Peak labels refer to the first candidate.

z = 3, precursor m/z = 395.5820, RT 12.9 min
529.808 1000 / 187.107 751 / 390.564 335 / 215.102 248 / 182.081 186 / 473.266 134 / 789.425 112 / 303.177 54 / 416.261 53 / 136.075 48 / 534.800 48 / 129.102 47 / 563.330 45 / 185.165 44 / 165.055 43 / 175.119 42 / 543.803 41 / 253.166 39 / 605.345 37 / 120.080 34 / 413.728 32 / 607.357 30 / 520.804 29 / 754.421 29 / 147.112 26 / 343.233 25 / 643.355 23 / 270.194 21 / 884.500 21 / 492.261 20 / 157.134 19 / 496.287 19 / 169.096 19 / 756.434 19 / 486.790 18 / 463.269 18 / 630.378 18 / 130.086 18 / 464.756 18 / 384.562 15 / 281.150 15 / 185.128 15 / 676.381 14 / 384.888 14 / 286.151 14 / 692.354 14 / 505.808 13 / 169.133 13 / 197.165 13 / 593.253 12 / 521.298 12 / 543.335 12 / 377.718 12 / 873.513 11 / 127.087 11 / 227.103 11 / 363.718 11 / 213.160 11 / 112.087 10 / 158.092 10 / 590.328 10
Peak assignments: 147.112 = y1, 343.233 = y3, 630.378 = y6, 873.513 = y8, 486.790 = y9++, 543.335 = y10++, 213.160 = b2, 129.102 = y1-H2O, 130.086 = y1-NH3, 185.165 = a2
Putative peptide: VIVDKSTVPVK
Confidence: 0.90
Modifications: none; Elemental formula: C54H97N13O16; Precursor error: +5.5 ppm; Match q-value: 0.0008; Measured neutral mass: 1183.724 Da; Order not shown by the fragments: D4-K5, S6-V8, P9-V10

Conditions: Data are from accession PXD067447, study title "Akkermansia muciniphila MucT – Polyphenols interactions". Biological source: Akkermansia muciniphila ATCC BAA-835. Conditions of this sample: strain: MucT (ATCC BAA-835); material: cells; medium: basal medium; treatment: vehicle control; time: 21 h. Proteolysis: trypsin. For these measurements the instrument was Orbitrap Exploris 480 and fragmentation was done by HCD.